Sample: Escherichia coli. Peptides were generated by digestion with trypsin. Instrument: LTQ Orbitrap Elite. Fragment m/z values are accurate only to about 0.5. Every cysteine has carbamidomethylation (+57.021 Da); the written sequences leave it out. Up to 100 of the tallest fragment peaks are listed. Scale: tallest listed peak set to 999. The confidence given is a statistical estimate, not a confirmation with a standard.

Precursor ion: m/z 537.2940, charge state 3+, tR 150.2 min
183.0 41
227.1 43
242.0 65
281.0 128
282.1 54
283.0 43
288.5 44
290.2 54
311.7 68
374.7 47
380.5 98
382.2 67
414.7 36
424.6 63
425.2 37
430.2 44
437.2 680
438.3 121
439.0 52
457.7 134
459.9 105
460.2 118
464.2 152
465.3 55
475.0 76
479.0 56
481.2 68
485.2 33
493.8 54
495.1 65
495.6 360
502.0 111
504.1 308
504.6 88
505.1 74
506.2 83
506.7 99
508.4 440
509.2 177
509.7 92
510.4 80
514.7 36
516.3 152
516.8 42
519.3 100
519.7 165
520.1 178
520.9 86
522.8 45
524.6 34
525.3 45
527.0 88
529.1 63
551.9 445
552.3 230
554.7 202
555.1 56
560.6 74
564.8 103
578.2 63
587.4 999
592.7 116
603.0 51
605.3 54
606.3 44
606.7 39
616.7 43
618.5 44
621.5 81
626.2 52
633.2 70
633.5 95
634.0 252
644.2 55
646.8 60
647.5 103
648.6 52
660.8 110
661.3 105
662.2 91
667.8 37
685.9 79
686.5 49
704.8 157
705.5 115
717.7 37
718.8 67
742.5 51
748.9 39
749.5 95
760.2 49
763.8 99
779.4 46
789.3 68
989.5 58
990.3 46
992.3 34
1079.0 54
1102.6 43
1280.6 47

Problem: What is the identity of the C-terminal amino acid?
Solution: Arginine, R.

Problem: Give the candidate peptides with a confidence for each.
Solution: SAHPLVIEAALAFDR (confidence 99%)

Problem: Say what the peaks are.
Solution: 587.4 is b12^2 | 437.2 is y3 | 551.9 is b11^2 | 508.4 is y4 | 495.6 is b10^2 | 509.2 is y4 M+1 | 438.3 is y3 M+1 | 460.2 is b9^2 | 660.8 is b13^2 | 506.2 is b5 | 621.5 is y5 | 382.2 is y7^2 | 989.5 is b10 | 290.2 is y2 | 605.3 is b6 | 990.3 is b10 M+1 | 1102.6 is b11